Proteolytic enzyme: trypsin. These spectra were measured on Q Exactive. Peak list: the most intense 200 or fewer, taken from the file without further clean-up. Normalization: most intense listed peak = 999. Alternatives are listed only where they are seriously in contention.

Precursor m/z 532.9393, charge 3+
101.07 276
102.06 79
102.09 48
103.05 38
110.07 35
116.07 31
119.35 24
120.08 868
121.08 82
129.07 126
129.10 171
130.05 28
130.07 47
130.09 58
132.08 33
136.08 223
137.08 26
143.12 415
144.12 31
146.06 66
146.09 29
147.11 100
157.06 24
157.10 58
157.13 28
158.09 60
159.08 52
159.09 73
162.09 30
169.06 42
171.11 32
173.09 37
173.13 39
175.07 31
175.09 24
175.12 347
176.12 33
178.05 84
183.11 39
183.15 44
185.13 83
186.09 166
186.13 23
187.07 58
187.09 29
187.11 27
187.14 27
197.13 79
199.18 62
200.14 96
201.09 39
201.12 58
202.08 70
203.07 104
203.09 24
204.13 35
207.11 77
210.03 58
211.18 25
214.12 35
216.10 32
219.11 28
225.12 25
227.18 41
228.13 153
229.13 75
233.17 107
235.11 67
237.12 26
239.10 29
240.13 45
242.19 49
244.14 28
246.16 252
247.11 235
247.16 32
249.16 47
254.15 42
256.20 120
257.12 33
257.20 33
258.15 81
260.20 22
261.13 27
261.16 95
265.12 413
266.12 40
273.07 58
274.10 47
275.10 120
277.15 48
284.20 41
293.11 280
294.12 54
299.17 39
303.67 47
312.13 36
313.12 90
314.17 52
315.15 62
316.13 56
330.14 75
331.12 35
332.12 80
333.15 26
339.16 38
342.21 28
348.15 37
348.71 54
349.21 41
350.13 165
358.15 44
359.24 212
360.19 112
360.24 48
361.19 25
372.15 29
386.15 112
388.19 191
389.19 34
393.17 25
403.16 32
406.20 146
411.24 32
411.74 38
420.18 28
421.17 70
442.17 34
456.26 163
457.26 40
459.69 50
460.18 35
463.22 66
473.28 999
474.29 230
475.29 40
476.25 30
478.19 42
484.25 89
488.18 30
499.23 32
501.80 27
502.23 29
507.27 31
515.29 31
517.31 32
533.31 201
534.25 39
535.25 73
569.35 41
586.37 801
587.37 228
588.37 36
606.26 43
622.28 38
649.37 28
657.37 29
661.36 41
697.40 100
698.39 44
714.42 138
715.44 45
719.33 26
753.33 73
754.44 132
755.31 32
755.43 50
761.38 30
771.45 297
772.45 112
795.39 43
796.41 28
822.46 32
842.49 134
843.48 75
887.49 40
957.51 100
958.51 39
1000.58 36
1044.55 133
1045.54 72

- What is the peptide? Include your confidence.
  EYIFSDAGQINLAR
How sure: firm

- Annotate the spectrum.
  101.07  imm(Q)
102.06  a1
120.08  imm(F)
121.08  imm(F) isotope
129.07  internal-AG
136.08  imm(Y)
137.08  imm(Y) isotope
157.13  internal-LA-CO
158.09  y1-NH3
159.08  internal-DA-CO
175.07  internal-SD-CO
175.12  y1
176.12  y1 isotope
185.13  internal-LA
186.09  internal-GQ
187.07  internal-DA
187.09  internal-GQ isotope
200.14  internal-IN-CO
203.07  internal-SD
207.11  internal-FS-CO
228.13  internal-IN
229.13  y2-NH3
233.17  internal-IF-CO
235.11  internal-FS
246.16  y2
247.16  y2 isotope
249.16  internal-YI-CO
257.12  internal-AGQ
261.16  internal-IF
265.12  a2
266.12  a2 isotope
274.10  internal-SDA
275.10  b2-H2O
277.15  internal-YI
293.11  b2
294.12  b2 isotope
299.17  internal-GQI
331.12  internal-SDAG
332.12  internal-FSD-H2O
342.21  y3-NH3
350.13  internal-FSD
359.24  y3
372.15  internal-DAGQ
388.19  b3-H2O
389.19  b3-H2O isotope
406.20  b3
421.17  internal-FSDA
456.26  y4-NH3
457.26  y4-NH3 isotope
463.22  internal-IFSD
473.28  y4
474.29  y4 isotope
475.29  y4 2nd isotope
535.25  b4-H2O
569.35  y5-NH3
586.37  y5
587.37  y5 isotope
588.37  y5 2nd isotope
622.28  b5-H2O
697.40  y6-NH3
714.42  y6
771.45  y7
772.45  y7 isotope
842.49  y8
843.48  y8 isotope
957.51  y9
958.51  y9 isotope
1044.55  y10

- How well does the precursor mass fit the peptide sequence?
  A theoretical m/z of 532.9387 puts the error at +1.1 ppm.